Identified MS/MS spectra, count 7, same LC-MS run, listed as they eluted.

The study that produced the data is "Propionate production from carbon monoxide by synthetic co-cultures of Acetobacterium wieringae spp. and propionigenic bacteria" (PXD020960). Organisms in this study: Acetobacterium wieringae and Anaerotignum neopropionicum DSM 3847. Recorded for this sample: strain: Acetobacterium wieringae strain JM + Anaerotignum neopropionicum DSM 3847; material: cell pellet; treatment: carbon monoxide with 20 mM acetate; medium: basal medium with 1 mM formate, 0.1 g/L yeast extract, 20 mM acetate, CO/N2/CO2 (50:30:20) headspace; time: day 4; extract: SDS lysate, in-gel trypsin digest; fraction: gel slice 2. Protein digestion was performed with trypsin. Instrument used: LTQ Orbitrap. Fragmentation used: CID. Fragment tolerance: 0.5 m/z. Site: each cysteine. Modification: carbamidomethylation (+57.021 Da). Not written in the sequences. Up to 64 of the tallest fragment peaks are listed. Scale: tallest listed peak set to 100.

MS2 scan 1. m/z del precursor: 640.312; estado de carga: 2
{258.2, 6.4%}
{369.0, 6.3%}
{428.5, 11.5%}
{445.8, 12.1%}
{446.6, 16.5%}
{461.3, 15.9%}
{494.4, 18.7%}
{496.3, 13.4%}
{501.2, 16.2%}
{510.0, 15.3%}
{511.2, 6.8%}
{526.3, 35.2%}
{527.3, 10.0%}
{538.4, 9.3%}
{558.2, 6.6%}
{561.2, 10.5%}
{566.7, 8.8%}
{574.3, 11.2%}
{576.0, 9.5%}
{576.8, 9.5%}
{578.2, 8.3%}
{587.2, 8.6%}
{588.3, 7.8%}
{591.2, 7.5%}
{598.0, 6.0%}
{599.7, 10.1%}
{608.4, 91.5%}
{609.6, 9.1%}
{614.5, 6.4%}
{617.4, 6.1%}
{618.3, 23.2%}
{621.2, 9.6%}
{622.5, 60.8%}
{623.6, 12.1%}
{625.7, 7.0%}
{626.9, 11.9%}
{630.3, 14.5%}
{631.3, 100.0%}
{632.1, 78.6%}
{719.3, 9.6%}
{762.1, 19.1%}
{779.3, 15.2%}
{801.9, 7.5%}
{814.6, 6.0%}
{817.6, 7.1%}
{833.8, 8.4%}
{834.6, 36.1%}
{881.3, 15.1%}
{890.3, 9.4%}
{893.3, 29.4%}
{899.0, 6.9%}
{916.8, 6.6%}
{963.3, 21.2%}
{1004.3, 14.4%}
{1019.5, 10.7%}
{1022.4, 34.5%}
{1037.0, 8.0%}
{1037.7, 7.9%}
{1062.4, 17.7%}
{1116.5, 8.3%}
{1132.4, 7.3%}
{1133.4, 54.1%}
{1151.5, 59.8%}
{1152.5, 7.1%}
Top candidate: KEENFADEVAK
Probability correct: 99%
Lower-ranked matches: n/a
Explained intensity: 37%
Cleavages seen: 8 of 10
Protein match: Elongation factor Ts (tsf, A0A136WFQ3)
Organism: Anaerotignum neopropionicum
Fragment ions: 631.3 precursor-H2O++, 1151.5 y10, 1133.4 b10, 1022.4 y9, 893.3 y8, 963.3 b8, 1062.4 b9, 501.2 b4, 779.3 y7, 630.3 b5-H2O, 1004.3 y9-H2O, 561.2 y5, 719.3 b6, 1116.5 b10-NH3, 1152.5 y10 isotope, 258.2 b2, 369.0 b3-H2O

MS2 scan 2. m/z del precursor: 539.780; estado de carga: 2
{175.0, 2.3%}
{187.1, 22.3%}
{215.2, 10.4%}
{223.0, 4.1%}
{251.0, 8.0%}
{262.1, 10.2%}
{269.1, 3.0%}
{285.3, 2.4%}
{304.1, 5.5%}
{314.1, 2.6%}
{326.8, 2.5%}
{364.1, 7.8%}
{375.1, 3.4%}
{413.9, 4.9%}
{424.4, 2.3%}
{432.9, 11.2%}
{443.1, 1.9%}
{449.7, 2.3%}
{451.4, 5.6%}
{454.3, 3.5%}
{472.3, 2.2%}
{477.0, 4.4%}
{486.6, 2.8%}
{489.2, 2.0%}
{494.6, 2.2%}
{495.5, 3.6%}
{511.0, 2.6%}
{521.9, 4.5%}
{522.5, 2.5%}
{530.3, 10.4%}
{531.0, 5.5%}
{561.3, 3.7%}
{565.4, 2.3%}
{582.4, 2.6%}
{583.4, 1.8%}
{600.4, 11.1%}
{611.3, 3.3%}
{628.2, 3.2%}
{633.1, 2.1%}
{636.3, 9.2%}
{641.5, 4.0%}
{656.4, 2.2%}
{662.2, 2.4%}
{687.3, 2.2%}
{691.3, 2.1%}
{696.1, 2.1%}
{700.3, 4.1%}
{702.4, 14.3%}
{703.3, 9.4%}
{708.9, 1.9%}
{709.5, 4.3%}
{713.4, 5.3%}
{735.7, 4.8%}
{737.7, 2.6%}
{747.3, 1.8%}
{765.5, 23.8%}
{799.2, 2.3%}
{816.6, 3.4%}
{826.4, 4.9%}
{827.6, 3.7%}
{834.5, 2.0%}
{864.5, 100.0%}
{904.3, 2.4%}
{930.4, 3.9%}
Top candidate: TIVENAFER
Probability correct: 99%
Lower-ranked matches: n/a
Explained intensity: 50%
Cleavages seen: 5 of 8
Protein match: ATP-dependent zinc metalloprotease FtsH (ftsH, A0ABY6HMB8)
Organism: Acetobacterium wieringae
Fragment ions: 864.5 y7, 765.5 y6, 187.1 a2, 432.9 y7++, 600.4 a6, 215.2 b2, 636.3 y5, 451.4 y3, 304.1 y2, 611.3 b6-NH3, 314.1 b3

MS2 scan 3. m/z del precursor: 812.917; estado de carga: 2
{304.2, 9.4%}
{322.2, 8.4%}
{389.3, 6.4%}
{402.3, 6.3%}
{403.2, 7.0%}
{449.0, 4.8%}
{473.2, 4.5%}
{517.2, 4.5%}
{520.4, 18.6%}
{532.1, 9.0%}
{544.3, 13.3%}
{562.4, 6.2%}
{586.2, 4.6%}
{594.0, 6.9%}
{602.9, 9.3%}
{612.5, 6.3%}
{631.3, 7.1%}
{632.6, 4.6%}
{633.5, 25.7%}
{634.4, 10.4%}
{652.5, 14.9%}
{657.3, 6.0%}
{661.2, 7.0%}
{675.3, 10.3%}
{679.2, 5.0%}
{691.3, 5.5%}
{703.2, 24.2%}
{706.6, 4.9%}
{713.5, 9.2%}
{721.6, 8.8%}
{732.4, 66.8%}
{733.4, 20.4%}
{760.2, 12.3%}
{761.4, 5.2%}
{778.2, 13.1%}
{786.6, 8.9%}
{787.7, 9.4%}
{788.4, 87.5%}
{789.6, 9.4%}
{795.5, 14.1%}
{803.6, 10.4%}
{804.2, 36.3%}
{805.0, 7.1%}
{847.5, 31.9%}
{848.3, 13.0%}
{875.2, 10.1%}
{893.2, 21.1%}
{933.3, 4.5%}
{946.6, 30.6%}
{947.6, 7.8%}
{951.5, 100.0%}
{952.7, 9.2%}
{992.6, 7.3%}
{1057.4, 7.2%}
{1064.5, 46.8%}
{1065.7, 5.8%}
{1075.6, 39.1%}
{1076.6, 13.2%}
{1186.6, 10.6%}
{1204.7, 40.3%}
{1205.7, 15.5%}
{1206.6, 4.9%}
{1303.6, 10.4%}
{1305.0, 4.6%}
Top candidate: GYTVEEVDVLMNKK
Probability correct: 99%
Lower-ranked matches: n/a
Explained intensity: 52%
Cleavages seen: 10 of 13
Protein match: Acetate kinase (ackA, A0ABY6HA57)
Organism: Acetobacterium wieringae
Fragment ions: 732.4 y6, 1204.7 y10, 1075.6 y9, 804.2 precursor-H2O++, 847.5 y7, 946.6 y8, 633.5 y5, 703.2 y12++, 893.2 b8, 733.4 y6 isotope, 520.4 y4, 1205.7 y10 isotope, 652.5 y11++, 1076.6 y9 isotope, 778.2 b7, 1186.6 y10-H2O, 1303.6 y11, 634.4 y5 isotope, 304.2 b3-H2O, 602.9 y10++, 532.1 b5-H2O, 322.2 b3, 947.6 y8 isotope, 992.6 b9, 403.2 b4-H2O, 661.2 b6-H2O, 389.3 y3, 679.2 b6

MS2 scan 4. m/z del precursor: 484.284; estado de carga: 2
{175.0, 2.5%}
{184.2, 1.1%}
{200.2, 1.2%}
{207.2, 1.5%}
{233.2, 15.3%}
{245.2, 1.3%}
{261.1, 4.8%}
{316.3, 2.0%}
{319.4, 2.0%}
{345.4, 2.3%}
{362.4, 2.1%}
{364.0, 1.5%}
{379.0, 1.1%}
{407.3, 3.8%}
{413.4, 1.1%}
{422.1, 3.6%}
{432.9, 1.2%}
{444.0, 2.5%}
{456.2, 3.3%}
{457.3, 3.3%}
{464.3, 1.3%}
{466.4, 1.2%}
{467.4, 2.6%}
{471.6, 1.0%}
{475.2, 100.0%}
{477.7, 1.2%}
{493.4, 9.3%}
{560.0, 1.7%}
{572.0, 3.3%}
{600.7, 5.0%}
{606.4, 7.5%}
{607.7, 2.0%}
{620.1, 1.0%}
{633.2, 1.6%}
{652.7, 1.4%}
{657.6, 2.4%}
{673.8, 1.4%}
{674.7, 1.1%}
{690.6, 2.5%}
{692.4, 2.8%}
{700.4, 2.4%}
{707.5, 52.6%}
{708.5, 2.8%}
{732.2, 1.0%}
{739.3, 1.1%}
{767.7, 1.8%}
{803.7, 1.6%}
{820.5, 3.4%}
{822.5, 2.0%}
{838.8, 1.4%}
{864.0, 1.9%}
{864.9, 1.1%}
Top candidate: FLTIAQFK
Probability correct: 99%
Lower-ranked matches: n/a
Explained intensity: 36%
Cleavages seen: 5 of 7
Fragment ions: 707.5 y6, 233.2 a2, 493.4 y4, 606.4 y5, 261.1 b2, 422.1 y3, 820.5 y7, 708.5 y6 isotope, 362.4 b3

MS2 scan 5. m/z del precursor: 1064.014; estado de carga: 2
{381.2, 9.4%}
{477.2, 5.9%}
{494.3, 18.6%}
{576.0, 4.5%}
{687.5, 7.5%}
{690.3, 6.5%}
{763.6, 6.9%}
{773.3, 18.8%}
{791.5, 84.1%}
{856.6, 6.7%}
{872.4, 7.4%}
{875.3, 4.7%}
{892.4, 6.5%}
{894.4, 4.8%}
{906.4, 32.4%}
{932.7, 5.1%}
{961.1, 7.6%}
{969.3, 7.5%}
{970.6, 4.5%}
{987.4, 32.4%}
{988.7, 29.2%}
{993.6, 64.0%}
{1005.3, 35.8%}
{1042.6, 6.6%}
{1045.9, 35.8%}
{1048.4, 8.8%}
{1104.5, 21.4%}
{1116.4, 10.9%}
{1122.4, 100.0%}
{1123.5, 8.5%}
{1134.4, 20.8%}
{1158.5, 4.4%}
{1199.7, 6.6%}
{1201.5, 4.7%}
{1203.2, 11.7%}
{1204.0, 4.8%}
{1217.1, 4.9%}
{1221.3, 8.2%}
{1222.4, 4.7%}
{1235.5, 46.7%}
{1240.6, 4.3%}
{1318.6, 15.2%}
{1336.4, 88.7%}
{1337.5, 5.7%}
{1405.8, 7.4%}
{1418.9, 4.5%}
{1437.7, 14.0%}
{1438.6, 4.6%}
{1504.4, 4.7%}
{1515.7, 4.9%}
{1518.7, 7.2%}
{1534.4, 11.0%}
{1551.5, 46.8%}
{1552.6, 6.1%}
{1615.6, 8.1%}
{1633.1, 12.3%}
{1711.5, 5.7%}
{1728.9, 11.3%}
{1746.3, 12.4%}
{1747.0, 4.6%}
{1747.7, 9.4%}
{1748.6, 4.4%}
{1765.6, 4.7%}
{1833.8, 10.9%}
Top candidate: VFDDVNTTLESDPAELSFK
Probability correct: 99%
Lower-ranked matches: n/a
Explained intensity: 74%
Cleavages seen: 11 of 18
Protein match: Copper amine oxidase-like N-terminal domain-containing protein (CLNEO_01590, A0A136WHZ4)
Organism: Anaerotignum neopropionicum
Fragment ions: 1122.4 y10, 1336.4 b12 or y12, 791.5 y7 or b7, 993.6 y9, 1551.5 y14, 1235.5 y11, 1005.3 b9, 906.4 y8, 987.4 b9-H2O, 1104.5 y10-H2O, 1134.4 b10, 773.3 b7-H2O, 494.3 y4, 1318.6 b12-H2O or y12-H2O, 1437.7 y13, 1833.8 b17, 1116.4 b10-H2O, 1747.7 y16-H2O, 381.2 y3, 1123.5 y10 isotope, 1221.3 b11, 1615.6 b15-H2O, 690.3 b6, 892.4 b8, 1552.6 y14 isotope, 1765.6 y16, 1504.4 b14, 875.3 b8-NH3, 1222.4 b11 isotope, 1438.6 y13 isotope, 576.0 b5, 1748.6 y16-H2O isotope

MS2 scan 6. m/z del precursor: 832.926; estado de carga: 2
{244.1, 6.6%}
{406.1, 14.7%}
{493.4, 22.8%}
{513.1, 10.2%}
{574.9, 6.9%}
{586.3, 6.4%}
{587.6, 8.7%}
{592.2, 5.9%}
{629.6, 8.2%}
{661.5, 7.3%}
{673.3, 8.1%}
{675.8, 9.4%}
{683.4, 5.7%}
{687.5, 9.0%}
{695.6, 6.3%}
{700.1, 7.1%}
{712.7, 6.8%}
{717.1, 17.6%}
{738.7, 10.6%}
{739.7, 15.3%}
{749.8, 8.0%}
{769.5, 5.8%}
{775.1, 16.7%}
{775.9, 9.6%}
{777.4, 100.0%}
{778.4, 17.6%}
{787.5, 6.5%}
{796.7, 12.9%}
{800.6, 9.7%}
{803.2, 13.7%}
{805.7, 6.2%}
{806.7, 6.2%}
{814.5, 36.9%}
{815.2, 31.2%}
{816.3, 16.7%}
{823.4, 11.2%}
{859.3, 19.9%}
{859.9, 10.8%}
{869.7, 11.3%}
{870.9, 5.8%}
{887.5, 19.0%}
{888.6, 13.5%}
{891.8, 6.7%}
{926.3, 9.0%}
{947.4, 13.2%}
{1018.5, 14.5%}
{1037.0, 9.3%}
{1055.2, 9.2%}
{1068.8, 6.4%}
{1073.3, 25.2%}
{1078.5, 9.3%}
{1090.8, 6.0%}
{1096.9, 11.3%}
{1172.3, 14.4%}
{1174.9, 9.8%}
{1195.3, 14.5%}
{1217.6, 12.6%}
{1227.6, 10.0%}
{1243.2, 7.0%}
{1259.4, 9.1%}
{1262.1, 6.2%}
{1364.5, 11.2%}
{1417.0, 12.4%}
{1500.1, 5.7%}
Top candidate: GVELAVDEIFVSDGSK
Probability correct: 90%
Lower-ranked matches: n/a
Explained intensity: 11%
Cleavages seen: 5 of 15
Protein match: LL-diaminopimelate aminotransferase (dapL, A0A1F2PM16)
Organism: Acetobacterium wieringae
Fragment ions: 1073.3 b10, 406.1 y4, 1195.3 y11, 1172.3 b11, 1259.4 b12, 926.3 b9, 592.2 y6

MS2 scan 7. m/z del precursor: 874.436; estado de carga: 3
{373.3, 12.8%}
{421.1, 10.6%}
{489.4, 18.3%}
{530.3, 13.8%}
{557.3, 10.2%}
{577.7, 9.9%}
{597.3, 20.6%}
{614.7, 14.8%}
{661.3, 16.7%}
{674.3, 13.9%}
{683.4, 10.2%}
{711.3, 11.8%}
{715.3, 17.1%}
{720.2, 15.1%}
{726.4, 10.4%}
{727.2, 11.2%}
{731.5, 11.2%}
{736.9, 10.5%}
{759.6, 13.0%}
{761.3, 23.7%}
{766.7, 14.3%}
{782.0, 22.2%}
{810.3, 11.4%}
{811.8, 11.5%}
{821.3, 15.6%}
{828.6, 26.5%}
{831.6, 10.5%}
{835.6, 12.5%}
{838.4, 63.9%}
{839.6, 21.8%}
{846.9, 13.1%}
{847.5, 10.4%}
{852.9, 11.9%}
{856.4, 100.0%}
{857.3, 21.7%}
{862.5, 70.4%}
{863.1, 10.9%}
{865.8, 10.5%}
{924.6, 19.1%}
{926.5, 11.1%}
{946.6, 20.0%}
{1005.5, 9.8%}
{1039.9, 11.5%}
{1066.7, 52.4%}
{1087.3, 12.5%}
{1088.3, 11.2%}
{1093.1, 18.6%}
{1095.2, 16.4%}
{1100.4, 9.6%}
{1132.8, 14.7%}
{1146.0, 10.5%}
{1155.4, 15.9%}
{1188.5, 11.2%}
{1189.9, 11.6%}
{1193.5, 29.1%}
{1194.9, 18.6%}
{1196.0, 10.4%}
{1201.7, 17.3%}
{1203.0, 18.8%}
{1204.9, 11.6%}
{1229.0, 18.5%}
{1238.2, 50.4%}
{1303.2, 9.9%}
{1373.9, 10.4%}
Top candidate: TLTIEDTGIGMTEAELDDNLGTIAK
Probability correct: 90%
Lower-ranked matches: n/a
Explained intensity: 27%
Cleavages seen: 8 of 24
Protein match: Chaperone protein HtpG (htpG, A0A1F2PP15)
Organism: Acetobacterium wieringae
Fragment ions: 838.4 b16++, 1066.7 b20++, 1238.2 b24++, 782.0 b15++, 946.6 y9, 924.6 y18++, 1203.0 b23++, 489.4 y5, 530.3 y10++ or a5, 1188.5 y11, 926.5 b9-H2O, 1146.0 b22++, 831.6 y8 or b8